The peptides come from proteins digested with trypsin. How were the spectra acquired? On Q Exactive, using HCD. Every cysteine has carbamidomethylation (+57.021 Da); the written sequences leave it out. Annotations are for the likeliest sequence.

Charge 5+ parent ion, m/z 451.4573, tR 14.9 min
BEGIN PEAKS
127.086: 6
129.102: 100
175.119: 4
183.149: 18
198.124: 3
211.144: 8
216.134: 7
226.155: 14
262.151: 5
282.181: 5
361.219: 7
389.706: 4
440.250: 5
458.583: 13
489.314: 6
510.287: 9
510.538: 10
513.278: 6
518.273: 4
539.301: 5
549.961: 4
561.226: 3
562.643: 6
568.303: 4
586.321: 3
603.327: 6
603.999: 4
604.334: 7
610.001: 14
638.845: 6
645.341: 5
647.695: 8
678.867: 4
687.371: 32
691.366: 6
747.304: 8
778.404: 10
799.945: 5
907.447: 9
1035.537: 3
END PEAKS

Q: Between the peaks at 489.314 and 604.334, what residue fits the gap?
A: The peaks are 115.020 apart, matching aspartate (D) with residue mass 115.027.

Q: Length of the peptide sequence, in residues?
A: 22 residues.

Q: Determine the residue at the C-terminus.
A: R, arginine.

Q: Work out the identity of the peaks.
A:
175.12  y1
262.15  y2
361.22  y3
489.31  y4
604.33  y5
691.37  y6
778.40  y7
389.71  y7++
907.45  y8
1035.54  y9
518.27  y9++
603.33  y11++
638.85  y12++
687.37  y13++
458.58  y13+++
799.95  y15++
562.64  y16+++
586.32  y17+++
610.00  y18+++
647.70  y19+++
216.13  b2
198.12  b2-H2O
183.15  PL-CO internal
211.14  PL internal
226.16  KP internal
282.18  PLA internal
440.25  PLAAS internal

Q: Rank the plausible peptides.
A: SKPLAASPKPAGLKESSDKVSR [near certain, 99%]

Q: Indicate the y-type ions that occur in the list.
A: y1, y2, y3, y4, y5, y6, y7, y8, y9, y11, y12, y13, y15, y16, y17, y18 and y19.

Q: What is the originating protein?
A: Microtubule-associated protein 1B (MAP1B, P46821), residues 2265 to 2286.